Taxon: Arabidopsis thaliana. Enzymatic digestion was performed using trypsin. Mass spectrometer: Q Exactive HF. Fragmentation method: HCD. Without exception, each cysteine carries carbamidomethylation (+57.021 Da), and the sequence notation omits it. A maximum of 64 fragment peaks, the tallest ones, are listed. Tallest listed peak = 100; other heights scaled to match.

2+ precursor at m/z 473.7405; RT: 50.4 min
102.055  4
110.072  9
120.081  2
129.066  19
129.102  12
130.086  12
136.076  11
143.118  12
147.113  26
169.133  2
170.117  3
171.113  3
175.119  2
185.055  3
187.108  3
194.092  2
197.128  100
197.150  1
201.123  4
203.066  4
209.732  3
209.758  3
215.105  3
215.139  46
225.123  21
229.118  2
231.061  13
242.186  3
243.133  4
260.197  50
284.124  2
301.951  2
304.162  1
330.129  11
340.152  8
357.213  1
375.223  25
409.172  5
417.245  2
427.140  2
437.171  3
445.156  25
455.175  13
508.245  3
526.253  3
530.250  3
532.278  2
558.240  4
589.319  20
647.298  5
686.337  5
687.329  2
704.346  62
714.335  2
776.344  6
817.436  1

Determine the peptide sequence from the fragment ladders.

The neutral mass calculated from the precursor m/z 473.7405 and charge 2+ is 945.466 Da.

For the y series, read from the C-terminus and start from water plus a proton (19.018):
y1 147.113: +128.095 = K
y2 260.197: +113.084 = L/I
y3 375.223: +115.026 = D
y5 589.319: +214.096 = a gap that could be D + V
y6 704.346: +115.027 = D
y7 817.436: +113.090 = L/I
From the last y ion up to MH+: 129.04 = E

Partial sequence: ELD<gap 214.096>DLK. Each L may be isoleucine.

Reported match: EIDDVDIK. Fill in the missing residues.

- DV: calculated 214.095, observed 214.096
The whole peptide comes to 945.465 Da, against 945.466 measured.

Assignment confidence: very strong
Annotation: 102.055 is a1; 129.102 is y1-H2O; 130.086 is y1-NH3; 147.113 is y1; 201.123 is internal-ID-CO; 203.066 is internal-DD-CO; 215.139 is a2; 225.123 is b2-H2O; 229.118 is internal-ID; 231.061 is internal-DD; 242.186 is y2-H2O; 243.133 is b2; 260.197 is y2; 330.129 is internal-DDV; 340.152 is b3-H2O; 357.213 is y3-H2O; 375.223 is y3; 445.156 is internal-DDVD; 455.175 is b4-H2O; 589.319 is y5; 686.337 is y6-H2O; 704.346 is y6; 817.436 is y7